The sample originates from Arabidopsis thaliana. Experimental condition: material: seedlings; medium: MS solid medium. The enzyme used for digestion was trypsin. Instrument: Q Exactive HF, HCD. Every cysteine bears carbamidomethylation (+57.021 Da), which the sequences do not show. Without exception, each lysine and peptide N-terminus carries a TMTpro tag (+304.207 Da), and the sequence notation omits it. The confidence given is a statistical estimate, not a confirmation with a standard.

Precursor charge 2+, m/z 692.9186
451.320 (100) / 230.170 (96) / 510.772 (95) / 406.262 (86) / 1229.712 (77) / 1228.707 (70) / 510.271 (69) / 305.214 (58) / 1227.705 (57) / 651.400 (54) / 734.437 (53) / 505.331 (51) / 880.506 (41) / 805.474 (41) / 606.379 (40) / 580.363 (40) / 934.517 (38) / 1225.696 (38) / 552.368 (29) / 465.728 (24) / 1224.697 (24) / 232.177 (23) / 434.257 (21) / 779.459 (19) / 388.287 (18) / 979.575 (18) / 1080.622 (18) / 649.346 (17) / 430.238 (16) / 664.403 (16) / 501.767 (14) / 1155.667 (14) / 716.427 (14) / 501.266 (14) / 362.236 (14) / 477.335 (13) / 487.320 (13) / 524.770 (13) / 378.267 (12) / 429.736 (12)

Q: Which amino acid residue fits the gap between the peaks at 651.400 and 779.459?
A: The distance between the peaks is 128.059, which fits the residue mass of glutamine (Q), 128.059.

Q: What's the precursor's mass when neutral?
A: The value is 1383.823 Da, the product of (m/z − 1.00728) and 2.

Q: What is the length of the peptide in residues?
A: Residues: 7.

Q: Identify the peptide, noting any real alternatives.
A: TVTQAEK (firm, 99%)

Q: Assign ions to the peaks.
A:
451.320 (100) [y1] / 230.170 (96) [n/a] / 510.772 (95) [n/a] / 406.262 (86) [b1] / 1229.712 (77) [n/a] / 1228.707 (70) [n/a] / 510.271 (69) [n/a] / 305.214 (58) [tag ion] / 1227.705 (57) [n/a] / 651.400 (54) [y3] / 734.437 (53) [b4] / 505.331 (51) [b2] / 880.506 (41) [y5] / 805.474 (41) [b5] / 606.379 (40) [b3] / 580.363 (40) [y2] / 934.517 (38) [b6] / 1225.696 (38) [n/a] / 552.368 (29) [n/a] / 465.728 (24) [n/a] / 1224.697 (24) [n/a] / 232.177 (23) [n/a] / 434.257 (21) [n/a] / 779.459 (19) [y4] / 388.287 (18) [n/a] / 979.575 (18) [y6] / 1080.622 (18) [n/a] / 649.346 (17) [n/a] / 430.238 (16) [n/a] / 664.403 (16) [n/a] / 501.767 (14) [n/a] / 1155.667 (14) [n/a] / 716.427 (14) [b4-H2O] / 501.266 (14) [n/a] / 362.236 (14) [n/a] / 477.335 (13) [a2] / 487.320 (13) [b2-H2O] / 524.770 (13) [n/a] / 378.267 (12) [a1] / 429.736 (12) [n/a]

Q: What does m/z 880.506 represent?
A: The signal at m/z 880.506 is annotated y5: the last 5 residues (TQAEK), charge 1+.

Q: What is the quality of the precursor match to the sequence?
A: The theoretical m/z is 692.9182, which gives an error of +0.6 ppm.